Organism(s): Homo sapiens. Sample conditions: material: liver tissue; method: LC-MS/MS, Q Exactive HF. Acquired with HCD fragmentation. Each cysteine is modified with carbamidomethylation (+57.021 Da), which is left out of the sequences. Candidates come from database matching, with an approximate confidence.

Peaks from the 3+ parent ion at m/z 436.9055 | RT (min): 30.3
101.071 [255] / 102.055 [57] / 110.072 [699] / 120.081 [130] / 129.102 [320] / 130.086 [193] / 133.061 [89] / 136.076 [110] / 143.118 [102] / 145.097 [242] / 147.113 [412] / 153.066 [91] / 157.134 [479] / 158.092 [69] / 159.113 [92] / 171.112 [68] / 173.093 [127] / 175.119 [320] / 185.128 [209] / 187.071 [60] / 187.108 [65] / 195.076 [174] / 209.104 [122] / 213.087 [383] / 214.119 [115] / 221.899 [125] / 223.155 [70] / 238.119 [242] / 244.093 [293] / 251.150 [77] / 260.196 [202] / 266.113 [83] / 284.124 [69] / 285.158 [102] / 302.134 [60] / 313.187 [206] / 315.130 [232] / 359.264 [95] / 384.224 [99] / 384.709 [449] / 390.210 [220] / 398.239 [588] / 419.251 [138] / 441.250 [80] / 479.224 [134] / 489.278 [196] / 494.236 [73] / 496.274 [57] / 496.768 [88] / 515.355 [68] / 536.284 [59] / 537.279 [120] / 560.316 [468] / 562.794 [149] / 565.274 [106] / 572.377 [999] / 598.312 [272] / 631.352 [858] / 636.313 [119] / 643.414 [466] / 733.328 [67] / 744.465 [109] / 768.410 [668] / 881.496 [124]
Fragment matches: 101.071 imm(Q) | 110.072 imm(H) | 157.134 a2 | 158.092 y1-NH3 | 175.119 y1 | 185.128 b2 | 315.130 int. ADQ | 384.709 y8^2 | 390.210 y4 | 441.250 y9^2 | 489.278 y5 | 494.236 int. DQLH | 496.274 y10-H2O^2 | 496.768 y10-NH3^2 | 560.316 y6 | 562.794 y11^2 | 598.312 y12^2 | 631.352 y7 | 768.410 y8 | 881.496 y9
Candidate: LADQLHAAVGASR (99%)
Mods: none | Chemical formula: C55H93N19O18 | Monoisotopic mass: 1307.6946 Da | Error: +0.1 ppm | Intensity explained: 44% | Bonds covered: 9 of 12 | Protein match: Electron transfer flavoprotein subunit alpha, mitochondrial (ETFA, P13804) | Species: Homo sapiens | Order not shown by the fragments: D3-Q4, G10-S12